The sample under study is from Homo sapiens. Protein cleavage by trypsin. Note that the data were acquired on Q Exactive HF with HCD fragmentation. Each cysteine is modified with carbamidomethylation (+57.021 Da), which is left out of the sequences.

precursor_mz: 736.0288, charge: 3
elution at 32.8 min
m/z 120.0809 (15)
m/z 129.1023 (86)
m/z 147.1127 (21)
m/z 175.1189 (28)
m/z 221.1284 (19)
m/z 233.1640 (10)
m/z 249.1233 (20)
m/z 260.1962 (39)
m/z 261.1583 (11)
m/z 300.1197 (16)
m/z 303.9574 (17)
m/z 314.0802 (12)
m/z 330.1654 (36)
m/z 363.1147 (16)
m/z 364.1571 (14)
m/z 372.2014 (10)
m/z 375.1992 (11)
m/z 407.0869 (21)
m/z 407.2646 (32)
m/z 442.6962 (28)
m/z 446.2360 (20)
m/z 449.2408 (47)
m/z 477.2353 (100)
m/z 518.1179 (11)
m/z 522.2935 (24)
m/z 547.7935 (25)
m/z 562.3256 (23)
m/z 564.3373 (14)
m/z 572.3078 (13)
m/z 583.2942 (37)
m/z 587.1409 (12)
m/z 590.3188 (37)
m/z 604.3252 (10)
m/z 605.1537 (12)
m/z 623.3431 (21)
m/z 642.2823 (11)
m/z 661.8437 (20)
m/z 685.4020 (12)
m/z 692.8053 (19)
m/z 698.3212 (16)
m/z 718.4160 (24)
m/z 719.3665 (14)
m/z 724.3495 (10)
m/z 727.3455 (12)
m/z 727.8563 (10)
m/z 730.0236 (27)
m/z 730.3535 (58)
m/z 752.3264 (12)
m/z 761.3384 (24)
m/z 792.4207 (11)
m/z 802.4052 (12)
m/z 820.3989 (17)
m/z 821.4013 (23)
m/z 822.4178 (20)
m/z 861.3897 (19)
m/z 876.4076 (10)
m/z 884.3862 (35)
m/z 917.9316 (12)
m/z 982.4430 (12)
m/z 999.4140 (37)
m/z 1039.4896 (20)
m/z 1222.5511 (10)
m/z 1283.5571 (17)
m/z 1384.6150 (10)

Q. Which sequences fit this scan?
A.
  KGWLSLHTGNLDGEDHAAER (confidence 0.99)

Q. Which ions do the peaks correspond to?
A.
- 730.35: precursor-NH3^3
- 583.29: y5
- 999.41: y9
- 884.39: y8
- 442.70: y8^2
- 175.12: y1
- 730.02: precursor-H2O^3
- 547.79: b10^2
- 761.34: y14^2
- 446.24: y4
- 661.84: b12^2
- 1039.49: y19^2
- 692.81: y13^2
- 861.39: y16^2
- 1283.56: y12
- 698.32: y6
- 685.40: b6
- 752.33: y14-H2O^2
- 917.93: y17^2
- 642.28: y12^2
- 375.20: y3
- 1384.62: y13
- 372.20: b3
- 604.33: b11^2